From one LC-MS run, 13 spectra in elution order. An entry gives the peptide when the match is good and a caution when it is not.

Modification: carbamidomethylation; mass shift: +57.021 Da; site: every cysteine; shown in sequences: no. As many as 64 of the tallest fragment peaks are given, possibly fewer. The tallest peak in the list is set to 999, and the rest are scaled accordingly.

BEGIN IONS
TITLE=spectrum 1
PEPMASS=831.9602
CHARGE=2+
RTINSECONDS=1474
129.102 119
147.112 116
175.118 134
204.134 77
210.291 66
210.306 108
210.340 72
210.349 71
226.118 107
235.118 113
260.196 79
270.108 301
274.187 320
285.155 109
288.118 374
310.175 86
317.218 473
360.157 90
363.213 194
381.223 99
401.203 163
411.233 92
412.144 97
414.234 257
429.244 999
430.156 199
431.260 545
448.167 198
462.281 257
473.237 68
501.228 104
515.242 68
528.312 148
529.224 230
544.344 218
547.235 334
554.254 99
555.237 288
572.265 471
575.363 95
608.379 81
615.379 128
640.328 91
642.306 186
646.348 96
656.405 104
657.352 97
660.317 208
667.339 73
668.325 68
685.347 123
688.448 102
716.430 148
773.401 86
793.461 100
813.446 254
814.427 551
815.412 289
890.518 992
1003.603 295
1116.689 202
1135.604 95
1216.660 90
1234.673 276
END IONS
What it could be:
  SGTSDVILPHKVPQGK, 0.65
  SGTSDIVLPHKVPQGK, 0.05
The order of two neighbouring residues is in doubt.
What each peak is (top candidate): y(4) = 429.244; y(8) = 890.518; b(6) = 547.235; y(9) = 1003.603; b(12) = 1234.673; int. PHKV = 462.281; b(6)-H2O = 529.224; b(7) = 660.317; y(10) = 1116.689; b(5)-H2O = 430.156; b(5) = 448.167; int. PHK = 363.213; b(7)-H2O = 642.306; y(5) = 528.312; y(1)-H2O = 129.102; y(1) = 147.112; int. PH = 235.118; int. PQ = 226.118; y(6) = 656.405; y(7) = 793.461; b(11) = 1135.604; y(4)-H2O = 411.233; b(12)-H2O = 1216.660; b(8) = 773.401; y(11)²⁺ = 608.379; y(2) = 204.134

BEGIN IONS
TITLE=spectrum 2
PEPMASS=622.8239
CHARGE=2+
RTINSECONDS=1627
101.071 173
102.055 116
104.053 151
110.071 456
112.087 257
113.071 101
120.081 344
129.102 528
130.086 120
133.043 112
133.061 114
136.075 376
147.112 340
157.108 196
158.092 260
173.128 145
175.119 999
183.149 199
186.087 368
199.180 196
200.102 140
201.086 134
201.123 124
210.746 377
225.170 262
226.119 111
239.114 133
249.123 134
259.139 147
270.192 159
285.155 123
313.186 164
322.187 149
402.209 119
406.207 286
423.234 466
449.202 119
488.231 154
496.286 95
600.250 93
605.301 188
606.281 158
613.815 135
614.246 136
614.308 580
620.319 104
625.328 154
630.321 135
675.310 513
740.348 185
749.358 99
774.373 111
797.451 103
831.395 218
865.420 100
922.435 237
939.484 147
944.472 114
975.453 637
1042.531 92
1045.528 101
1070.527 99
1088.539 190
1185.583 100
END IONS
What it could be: no confident match

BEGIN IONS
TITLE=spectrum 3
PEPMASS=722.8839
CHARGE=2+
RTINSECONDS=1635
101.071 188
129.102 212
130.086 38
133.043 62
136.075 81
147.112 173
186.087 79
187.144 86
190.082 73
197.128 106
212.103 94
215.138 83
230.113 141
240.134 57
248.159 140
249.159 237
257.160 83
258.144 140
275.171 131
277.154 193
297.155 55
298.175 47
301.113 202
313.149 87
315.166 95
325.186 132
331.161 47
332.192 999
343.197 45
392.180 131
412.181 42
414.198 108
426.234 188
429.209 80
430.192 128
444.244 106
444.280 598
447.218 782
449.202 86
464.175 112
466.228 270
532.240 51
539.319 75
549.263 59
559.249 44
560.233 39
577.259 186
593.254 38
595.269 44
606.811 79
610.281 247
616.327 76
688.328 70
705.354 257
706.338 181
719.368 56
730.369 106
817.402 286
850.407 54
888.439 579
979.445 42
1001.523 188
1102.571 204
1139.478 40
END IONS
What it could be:
  LTQTIASNGN(+0.98)PVTK, 0.85
  LTQTIASN(+0.98)GNPVTK, 0.10
The site of the modification is ambiguous.
Share of listed intensity explained: 40%
Backbone bonds with an ion: 10 of 13
What each peak is (top candidate): y(4) = 444.280; y(9) = 888.439; y(8) = 817.402; y(1)-H2O = 129.102; y(11) = 1102.571; b(4)-H2O = 426.234; y(10) = 1001.523; imm(Q) = 101.071; y(1) = 147.112; y(2) = 248.159; b(3)-H2O = 325.186; b(4) = 444.244; y(7) = 730.369; b(2)-H2O = 197.128; int. TQT-H2O = 313.149; a(2) = 187.144; b(2) = 215.138; y(12)-H2O²⁺ = 606.811; y(6) = 616.327; b(5)-H2O = 539.319; int. TQT = 331.161; int. PVT = 298.175; b(3) = 343.197; y(1)-NH3 = 130.086

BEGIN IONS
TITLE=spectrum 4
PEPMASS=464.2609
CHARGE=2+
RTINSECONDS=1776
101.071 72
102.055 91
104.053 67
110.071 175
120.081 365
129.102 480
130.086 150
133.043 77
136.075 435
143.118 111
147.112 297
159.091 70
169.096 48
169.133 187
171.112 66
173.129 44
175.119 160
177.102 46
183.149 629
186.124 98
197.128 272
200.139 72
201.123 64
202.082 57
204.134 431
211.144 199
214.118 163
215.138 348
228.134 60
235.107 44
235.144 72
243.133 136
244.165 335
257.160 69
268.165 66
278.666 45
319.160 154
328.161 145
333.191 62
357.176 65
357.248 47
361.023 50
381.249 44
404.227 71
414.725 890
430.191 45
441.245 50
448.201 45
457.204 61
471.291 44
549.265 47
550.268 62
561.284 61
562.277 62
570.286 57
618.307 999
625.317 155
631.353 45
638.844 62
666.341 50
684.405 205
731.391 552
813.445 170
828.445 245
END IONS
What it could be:
  VPIGLEDGK, 0.99
Share of listed intensity explained: 63%
Backbone bonds with an ion: 8 of 8
What each peak is: y(6) = 618.307; y(8)²⁺ = 414.725; int. PI-CO = 183.149; y(7) = 731.391; y(1)-H2O = 129.102; y(2) = 204.134; int. LE-CO = 215.138; y(1) = 147.112; b(2) = 197.128; y(8) = 828.445; int. PI = 211.144; a(2) = 169.133; int. PIGLED = 625.317; y(3) = 319.160; y(1)-NH3 = 130.086; int. LE = 243.133; int. IG-CO = 143.118; y(2)-H2O = 186.124; imm(E) = 102.055; int. IG = 171.112; int. PIG = 268.165; y(5) = 561.284; y(4)-H2O = 430.191; y(4) = 448.201; int. PIGL = 381.249

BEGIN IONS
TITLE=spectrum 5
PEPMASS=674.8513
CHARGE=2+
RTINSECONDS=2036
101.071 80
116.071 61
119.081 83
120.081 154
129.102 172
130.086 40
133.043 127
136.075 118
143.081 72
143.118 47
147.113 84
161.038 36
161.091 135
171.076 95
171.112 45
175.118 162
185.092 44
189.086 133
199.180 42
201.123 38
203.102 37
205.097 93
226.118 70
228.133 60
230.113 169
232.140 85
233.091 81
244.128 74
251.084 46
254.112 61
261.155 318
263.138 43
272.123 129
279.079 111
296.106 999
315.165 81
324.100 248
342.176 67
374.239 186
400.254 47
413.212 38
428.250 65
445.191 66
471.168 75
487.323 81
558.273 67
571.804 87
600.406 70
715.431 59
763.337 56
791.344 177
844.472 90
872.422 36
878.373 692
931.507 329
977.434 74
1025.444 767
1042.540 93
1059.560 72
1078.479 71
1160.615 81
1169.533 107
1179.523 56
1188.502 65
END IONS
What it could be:
  STTQSEDLLINK, 0.99
Share of listed intensity explained: 30%
Backbone bonds with an ion: 10 of 11
What each peak is: y(8) = 931.507; y(2) = 261.155; y(3) = 374.239; y(1)-H2O = 129.102; a(2) = 161.091; b(2) = 189.086; b(3)-H2O = 272.123; b(2)-H2O = 171.076; y(9)-NH3 = 1042.540; y(7) = 844.472; y(10)-H2O²⁺ = 571.804; y(1) = 147.113; y(10) = 1160.615; y(4) = 487.323; imm(Q) = 101.071; y(2)-NH3 = 244.128; y(9) = 1059.560; y(5) = 600.406; int. SEDL = 445.191; y(6) = 715.431; y(1)-NH3 = 130.086

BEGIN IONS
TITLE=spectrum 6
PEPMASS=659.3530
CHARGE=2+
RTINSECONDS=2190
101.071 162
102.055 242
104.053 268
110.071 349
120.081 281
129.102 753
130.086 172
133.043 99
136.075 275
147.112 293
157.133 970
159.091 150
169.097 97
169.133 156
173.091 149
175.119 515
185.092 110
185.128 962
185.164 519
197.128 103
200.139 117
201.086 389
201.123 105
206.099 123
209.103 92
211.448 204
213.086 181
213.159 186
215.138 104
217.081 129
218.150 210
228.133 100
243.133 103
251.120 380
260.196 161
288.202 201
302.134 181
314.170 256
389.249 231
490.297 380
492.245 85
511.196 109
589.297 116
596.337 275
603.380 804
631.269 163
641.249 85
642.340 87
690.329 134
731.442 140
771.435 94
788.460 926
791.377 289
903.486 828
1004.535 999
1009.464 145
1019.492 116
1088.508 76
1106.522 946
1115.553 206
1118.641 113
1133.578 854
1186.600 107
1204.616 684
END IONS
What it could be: unidentified

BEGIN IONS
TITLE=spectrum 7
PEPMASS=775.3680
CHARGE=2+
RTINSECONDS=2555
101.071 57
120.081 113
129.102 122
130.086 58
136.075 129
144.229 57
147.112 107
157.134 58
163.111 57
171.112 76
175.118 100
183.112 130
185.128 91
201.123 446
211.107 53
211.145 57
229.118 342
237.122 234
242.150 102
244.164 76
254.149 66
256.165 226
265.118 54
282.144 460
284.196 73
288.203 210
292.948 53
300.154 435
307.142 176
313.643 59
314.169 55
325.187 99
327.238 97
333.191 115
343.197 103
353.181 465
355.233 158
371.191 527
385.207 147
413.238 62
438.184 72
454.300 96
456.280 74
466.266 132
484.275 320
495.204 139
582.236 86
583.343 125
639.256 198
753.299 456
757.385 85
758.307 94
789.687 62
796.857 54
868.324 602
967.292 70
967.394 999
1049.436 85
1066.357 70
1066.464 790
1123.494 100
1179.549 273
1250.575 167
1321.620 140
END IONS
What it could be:
  EVAALVVDNGSGMCK, 0.99
Share of listed intensity explained: 77%
Backbone bonds with an ion: 13 of 14
What each peak is: y(9) = 967.394; y(10) = 1066.464; y(8) = 868.324; b(4) = 371.191; b(4)-H2O = 353.181; b(3)-H2O = 282.144; y(7) = 753.299; a(2) = 201.123; b(3) = 300.154; b(2) = 229.118; b(5) = 484.275; y(11) = 1179.549; int. AAL = 256.165; y(6) = 639.256; y(2) = 307.142; y(12) = 1250.575; int. VAAL = 355.233; y(13) = 1321.620; y(4) = 495.204; b(5)-H2O = 466.266; b(6) = 583.343; y(1)-H2O = 129.102; y(1) = 147.112; a(4) = 343.197; int. VAA = 242.150; int. AL = 185.128; y(5) = 582.236; y(10)-NH3 = 1049.436; int. VA = 171.112; a(5) = 456.280; int. ALV = 284.196; y(3) = 438.184; y(1)-NH3 = 130.086; int. AL-CO = 157.134; int. VVD = 314.169; b(2)-H2O = 211.107

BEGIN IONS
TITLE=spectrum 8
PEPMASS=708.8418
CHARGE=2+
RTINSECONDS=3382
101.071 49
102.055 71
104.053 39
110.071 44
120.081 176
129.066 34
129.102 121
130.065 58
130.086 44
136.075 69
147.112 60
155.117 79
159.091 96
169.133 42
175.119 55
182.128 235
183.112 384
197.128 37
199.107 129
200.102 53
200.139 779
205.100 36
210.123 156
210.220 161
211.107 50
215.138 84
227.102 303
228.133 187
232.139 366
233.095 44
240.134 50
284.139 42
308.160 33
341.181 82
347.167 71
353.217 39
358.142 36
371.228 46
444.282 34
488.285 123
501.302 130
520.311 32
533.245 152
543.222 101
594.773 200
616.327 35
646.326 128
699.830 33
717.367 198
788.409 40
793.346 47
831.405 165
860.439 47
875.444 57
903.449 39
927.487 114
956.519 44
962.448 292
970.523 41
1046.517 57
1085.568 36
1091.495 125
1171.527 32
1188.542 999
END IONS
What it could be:
  QVPEMNAIWDGR at M+1, 0.99
Share of listed intensity explained: 63%
Backbone bonds with an ion: 10 of 11
What each peak is: y(10) = 1188.542; a(2) = 200.139; y(2) = 232.139; int. PE = 227.102; y(8) = 962.448; y(10)²⁺ = 594.773; y(6) = 717.367; b(2) = 228.133; y(7) = 831.405; b(2)-H2O = 210.123; y(4) = 533.245; int. PE-CO = 199.107; y(5) = 646.326; y(9) = 1091.495; int. PEMNA = 543.222; imm(W) = 159.091; imm(E) = 102.055; y(3) = 347.167; y(1) = 175.119; b(2)-NH3 = 211.107; a(1) = 101.071; int. VP-CO = 169.133; imm(M) = 104.053; int. VP = 197.128; int. PEM = 358.142; prec-NH3²⁺ = 699.830; b(3)-NH3 = 308.160

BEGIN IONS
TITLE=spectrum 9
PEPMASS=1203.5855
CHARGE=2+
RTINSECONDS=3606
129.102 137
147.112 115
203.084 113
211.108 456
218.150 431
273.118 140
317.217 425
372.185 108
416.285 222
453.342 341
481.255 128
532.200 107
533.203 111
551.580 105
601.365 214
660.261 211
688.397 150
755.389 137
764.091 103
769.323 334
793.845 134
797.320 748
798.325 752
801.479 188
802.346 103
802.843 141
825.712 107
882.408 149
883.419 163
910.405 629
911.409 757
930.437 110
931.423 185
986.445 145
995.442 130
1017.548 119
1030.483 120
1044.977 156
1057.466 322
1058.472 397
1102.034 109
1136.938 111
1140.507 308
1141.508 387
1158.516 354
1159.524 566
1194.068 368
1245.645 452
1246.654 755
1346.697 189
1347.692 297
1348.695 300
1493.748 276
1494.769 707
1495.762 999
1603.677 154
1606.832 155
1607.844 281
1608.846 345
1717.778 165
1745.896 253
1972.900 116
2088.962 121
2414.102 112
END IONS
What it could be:
  AMAEEQH(+15.99)VFTPMSELSGQVVAK at M+1, 0.90
  AMAEEQHVFTPM(+15.99)SELSGQVVAK at M+1, 0.05
The site of the modification is ambiguous.
Share of listed intensity explained: 40%
Backbone bonds with an ion: 15 of 21
What each peak is (top candidate): y(12) 13C = 1246.654; y(12) = 1245.645; y(2) = 218.150; y(3) = 317.217; prec-H2O²⁺ = 1194.068; y(13) 13C2 = 1348.695; y(13) 13C = 1347.692; y(14) = 1493.748; y(16) = 1745.896; y(4) = 416.285; y(6) = 601.365; b(6) = 660.261; y(13) = 1346.697; y(8) = 801.479; b(17)²⁺ = 931.423; b(15) = 1717.778; b(19)²⁺ = 1044.977; y(7) = 688.397; b(18)-H2O²⁺ = 986.445; b(14)²⁺ = 802.843; int. SGQ = 273.118; y(1)-H2O = 129.102; b(14)-H2O²⁺ = 793.845; b(18)²⁺ = 995.442; b(19) = 2088.962; y(10) = 1017.548; y(1) = 147.112; b(2) = 203.084; b(5) 13C = 533.203; y(20)²⁺ = 1102.034; int. SGQV = 372.185; b(5) = 532.200

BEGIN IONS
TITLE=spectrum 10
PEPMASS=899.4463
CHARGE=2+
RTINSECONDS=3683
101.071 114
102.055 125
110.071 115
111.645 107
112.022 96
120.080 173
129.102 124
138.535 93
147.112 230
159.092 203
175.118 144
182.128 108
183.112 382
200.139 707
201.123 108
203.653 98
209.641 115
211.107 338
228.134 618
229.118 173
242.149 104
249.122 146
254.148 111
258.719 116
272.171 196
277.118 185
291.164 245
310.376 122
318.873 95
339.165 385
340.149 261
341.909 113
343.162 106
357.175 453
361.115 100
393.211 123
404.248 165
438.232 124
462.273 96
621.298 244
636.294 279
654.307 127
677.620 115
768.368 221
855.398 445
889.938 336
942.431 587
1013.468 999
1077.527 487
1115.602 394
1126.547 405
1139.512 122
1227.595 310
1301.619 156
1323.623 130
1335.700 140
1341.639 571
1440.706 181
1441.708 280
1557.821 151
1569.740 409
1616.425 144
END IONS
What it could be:
  QVEVNTIASSFGCLGSK at M+1, 0.99
Share of listed intensity explained: 66%
Backbone bonds with an ion: 13 of 16
What each peak is: y(10) = 1013.468; a(2) = 200.139; b(2) = 228.134; y(9) = 942.431; y(13) = 1341.639; b(3) = 357.175; y(8) = 855.398; y(15) = 1569.740; y(11) = 1126.547; b(3)-H2O = 339.165; b(2)-NH3 = 211.107; prec-H2O²⁺ = 889.938; y(12) = 1227.595; y(14) 13C = 1441.708; b(3)-NH3 = 340.149; y(3) = 291.164; y(6) = 621.298; y(1) = 147.112; y(7) = 768.368; y(14) = 1440.706; imm(F) = 120.080; int. VE = 229.118; y(4) = 404.248; y(13)-H2O = 1323.623; b(6)-NH3 = 654.307; imm(E) = 102.055; b(4)-H2O = 438.232; y(1)-H2O = 129.102; a(1) = 101.071; int. VE-CO = 201.123; int. EVN = 343.162

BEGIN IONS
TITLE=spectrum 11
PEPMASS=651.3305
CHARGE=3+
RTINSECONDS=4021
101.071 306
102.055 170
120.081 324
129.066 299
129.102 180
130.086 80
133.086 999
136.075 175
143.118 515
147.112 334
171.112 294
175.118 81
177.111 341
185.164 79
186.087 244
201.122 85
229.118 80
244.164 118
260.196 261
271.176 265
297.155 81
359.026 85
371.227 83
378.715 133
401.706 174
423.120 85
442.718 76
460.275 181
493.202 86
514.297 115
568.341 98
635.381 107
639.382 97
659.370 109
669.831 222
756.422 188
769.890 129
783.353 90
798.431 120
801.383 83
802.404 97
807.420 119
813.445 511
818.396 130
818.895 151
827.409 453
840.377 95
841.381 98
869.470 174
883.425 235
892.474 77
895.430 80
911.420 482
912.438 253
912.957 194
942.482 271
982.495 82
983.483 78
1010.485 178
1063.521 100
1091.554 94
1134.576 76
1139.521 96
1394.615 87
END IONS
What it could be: unassigned

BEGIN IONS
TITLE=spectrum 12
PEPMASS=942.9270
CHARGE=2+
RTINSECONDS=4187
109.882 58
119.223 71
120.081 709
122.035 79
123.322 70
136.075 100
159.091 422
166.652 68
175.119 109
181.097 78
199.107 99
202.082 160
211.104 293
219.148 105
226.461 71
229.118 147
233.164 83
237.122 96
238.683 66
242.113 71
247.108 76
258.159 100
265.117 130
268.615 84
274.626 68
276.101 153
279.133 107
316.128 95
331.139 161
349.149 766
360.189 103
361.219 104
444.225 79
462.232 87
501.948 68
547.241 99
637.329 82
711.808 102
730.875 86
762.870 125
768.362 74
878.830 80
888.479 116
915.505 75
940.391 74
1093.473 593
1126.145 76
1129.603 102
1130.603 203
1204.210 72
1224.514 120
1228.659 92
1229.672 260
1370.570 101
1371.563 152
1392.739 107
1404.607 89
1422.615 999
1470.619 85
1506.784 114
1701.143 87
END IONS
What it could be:
  NSFLPTMPEDDFESVR at M+1, 0.99
Share of listed intensity explained: 49%
Backbone bonds with an ion: 8 of 15
What each peak is: y(12) = 1422.615; b(3) = 349.149; imm(F) = 120.081; y(9) = 1093.473; b(3)-H2O = 331.139; b(2) = 202.082; y(10) = 1224.514; y(1) = 175.119; y(3) = 361.219; y(12)²⁺ = 711.808; int. PT = 199.107; y(9)²⁺ = 547.241; y(12)-H2O = 1404.607; b(4) = 462.232; y(5) = 637.329; b(4)-H2O = 444.225; int. PT-H2O = 181.097; y(13)²⁺ = 768.362

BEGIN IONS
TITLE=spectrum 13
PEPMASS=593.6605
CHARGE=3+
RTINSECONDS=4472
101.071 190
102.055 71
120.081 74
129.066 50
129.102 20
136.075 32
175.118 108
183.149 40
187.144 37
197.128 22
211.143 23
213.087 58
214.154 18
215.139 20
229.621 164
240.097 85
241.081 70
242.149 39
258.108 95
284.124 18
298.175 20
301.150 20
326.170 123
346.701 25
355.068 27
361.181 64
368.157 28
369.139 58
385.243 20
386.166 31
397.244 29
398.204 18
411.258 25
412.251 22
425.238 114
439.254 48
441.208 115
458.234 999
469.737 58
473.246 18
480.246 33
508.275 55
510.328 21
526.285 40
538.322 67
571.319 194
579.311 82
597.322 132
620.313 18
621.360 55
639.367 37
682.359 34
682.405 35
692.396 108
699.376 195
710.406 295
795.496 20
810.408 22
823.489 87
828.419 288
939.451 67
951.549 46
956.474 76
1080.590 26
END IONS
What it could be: no reliable match

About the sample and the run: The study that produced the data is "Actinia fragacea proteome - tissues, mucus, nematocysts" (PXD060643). Taxon: Actinia fragacea. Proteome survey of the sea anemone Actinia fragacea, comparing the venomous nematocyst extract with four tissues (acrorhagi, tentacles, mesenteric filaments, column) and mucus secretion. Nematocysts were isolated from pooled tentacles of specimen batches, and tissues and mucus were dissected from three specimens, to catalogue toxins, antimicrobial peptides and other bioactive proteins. Conditions of this sample: material: nematocysts; extract: SDT buffer protein extract, trypsin digest. The sample was digested using trypsin. Instrument for these spectra: Q Exactive HF.